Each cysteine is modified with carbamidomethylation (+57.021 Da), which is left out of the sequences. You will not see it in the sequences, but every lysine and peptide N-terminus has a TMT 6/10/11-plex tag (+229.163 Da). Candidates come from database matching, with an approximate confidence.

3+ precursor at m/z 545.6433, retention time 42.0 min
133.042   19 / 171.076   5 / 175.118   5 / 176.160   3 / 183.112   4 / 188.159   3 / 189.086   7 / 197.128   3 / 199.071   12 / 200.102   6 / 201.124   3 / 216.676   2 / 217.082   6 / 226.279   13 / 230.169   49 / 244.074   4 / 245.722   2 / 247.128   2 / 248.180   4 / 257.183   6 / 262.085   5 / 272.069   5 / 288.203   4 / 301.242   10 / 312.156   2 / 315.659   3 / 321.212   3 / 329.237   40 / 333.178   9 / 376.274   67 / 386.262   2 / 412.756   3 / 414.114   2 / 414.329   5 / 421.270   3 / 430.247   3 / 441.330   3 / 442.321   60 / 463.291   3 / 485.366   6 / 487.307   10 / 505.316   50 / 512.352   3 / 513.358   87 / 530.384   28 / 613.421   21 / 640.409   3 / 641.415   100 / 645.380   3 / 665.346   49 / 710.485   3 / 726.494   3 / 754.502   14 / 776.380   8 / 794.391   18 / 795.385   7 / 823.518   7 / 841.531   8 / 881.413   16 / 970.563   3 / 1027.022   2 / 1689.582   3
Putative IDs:
  VIAQLSECEK (0.99)
Molecular formula: C65[13C]8H125N15[15N]2O22S | Mass error: -2.1 ppm | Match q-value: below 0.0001 | Residues whose order the peaks leave open: none
Peak labels: 133.042: imm. C(cam); 183.112: internal LS-H2O; 189.086: internal SE-CO; 199.071: internal SE-H2O; 200.102: internal AQ; 201.124: internal LS; 217.082: internal SE; 230.169: whole tag; 301.242: a1; 329.237: b1; 333.178: y3 2+; 376.274: y1; 414.329: a2; 442.321: b2; 485.366: a3; 487.307: y2-H2O; 505.316: y2; 513.358: b3; 613.421: a4; 641.415: b4; 665.346: y3; 754.502: b5; 776.380: y4-H2O; 794.391: y4; 823.518: b6-H2O; 841.531: b6; 881.413: y5

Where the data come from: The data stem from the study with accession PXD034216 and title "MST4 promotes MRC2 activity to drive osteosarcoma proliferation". The biological material was derived from Homo sapiens. Experimental condition: strain: SaOS-2; material: osteosarcoma cells; tmt mix: MST4 overexpression and empty vector control, three replicates each. The sample was digested using trypsin. Instrument used: Orbitrap Fusion. Fragmentation used: HCD.